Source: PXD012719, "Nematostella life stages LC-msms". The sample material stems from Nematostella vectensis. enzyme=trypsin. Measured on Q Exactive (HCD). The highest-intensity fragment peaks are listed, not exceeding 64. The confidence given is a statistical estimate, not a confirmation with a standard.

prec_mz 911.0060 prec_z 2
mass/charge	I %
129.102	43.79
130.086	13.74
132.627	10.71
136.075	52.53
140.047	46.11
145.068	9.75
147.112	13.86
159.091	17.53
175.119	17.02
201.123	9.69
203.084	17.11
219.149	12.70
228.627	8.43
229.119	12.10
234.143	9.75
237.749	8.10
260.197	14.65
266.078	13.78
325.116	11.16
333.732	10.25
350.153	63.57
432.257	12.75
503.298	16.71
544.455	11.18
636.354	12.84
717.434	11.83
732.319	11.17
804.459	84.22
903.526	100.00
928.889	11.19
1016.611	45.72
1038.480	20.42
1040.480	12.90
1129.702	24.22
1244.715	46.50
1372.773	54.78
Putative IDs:
* AMFVQDLIVSTLGSALR 0.90
Modifications: none | Molecular formula: C81H137N21O24S | Theoretical neutral mass: 1819.9866 Da | Precursor mass error: +6.0 ppm | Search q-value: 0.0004 | Protein match: RING-type E3 ubiquitin transferase (NEMVEDRAFT_v1g189692, A7SGR5) | Taxon: Nematostella vectensis | Observed mass: 1819.997 Da
Assigned peaks: 175.12 y1, 503.30 y5, 717.43 y7, 804.46 y8, 903.53 y9, 1016.61 y10, 1129.70 y11, 1244.72 y12, 1372.77 y13, 203.08 b2, 350.15 b3, 201.12 internal DL-CO, 229.12 internal DL